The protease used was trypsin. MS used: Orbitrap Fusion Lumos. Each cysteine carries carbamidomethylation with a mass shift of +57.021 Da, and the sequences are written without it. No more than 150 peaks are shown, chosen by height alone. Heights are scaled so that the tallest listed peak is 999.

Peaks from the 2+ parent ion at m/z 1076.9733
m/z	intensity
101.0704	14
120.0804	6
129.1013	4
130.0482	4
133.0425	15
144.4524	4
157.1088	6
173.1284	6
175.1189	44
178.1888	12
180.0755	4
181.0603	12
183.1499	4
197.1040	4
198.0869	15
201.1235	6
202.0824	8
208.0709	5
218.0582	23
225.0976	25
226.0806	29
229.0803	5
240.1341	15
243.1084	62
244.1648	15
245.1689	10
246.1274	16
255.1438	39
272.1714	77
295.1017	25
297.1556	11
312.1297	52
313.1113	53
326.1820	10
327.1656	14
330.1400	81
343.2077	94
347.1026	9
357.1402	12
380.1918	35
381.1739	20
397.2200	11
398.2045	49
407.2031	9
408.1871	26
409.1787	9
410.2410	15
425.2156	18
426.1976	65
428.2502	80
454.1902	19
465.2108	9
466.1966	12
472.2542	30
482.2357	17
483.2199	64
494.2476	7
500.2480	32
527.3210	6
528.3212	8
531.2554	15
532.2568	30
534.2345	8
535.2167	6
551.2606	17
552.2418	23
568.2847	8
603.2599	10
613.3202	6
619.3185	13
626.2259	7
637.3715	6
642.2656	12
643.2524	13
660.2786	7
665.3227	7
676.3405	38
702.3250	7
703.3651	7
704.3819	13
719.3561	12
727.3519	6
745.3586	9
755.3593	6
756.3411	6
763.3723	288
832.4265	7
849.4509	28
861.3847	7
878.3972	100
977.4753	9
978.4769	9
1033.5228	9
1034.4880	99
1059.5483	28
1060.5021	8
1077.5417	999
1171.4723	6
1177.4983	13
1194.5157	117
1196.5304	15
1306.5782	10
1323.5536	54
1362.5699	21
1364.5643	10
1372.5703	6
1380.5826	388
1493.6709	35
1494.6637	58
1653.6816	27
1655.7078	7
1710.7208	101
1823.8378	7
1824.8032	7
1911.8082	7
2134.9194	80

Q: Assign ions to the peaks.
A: 101.0704 [a1], 120.0804 [immonium F], 133.0425 [immonium C(cam)], 157.1088 [y1-H2O], 173.1284 [int SL-CO], 175.1189 [y1], 201.1235 [int SL], 202.0824 [int NS], 218.0582 [int GC], 225.0976 [b2-H2O], 226.0806 [b2-NH3], 243.1084 [b2], 255.1438 [y2-NH3], 272.1714 [y2], 312.1297 [b3-H2O], 313.1113 [b3-NH3], 326.1820 [y3-NH3], 330.1400 [b3], 343.2077 [y3], 347.1026 [int GEC], 425.2156 [b4-H2O], 426.1976 [b4-NH3], 472.2542 [y4], 482.2357 [b5-H2O], 483.2199 [b5-NH3], 500.2480 [b5], 619.3185 [y5], 642.2656 [b6-H2O], 643.2524 [b6-NH3], 660.2786 [b6], 676.3405 [y6], 745.3586 [y7-H2O], 755.3593 [b7-H2O], 756.3411 [b7-NH3], 763.3723 [y7], 878.3972 [y8], 977.4753 [y9], 978.4769 [y9+i], 1034.4880 [y10], 1177.4983 [y11-NH3], 1194.5157 [y11], 1323.5536 [y12], 1362.5699 [y13-H2O], 1372.5703 [b13-H2O], 1380.5826 [y13], 1493.6709 [y14], 1494.6637 [y14+i], 1653.6816 [y15], 1710.7208 [y16]

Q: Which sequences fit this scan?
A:
#1 QNSLGCIGECGVDSGFEAPR: almost certain

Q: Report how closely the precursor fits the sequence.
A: m/z (calc) = 1076.9730; error = +0.3 ppm.

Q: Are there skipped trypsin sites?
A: No missed sites.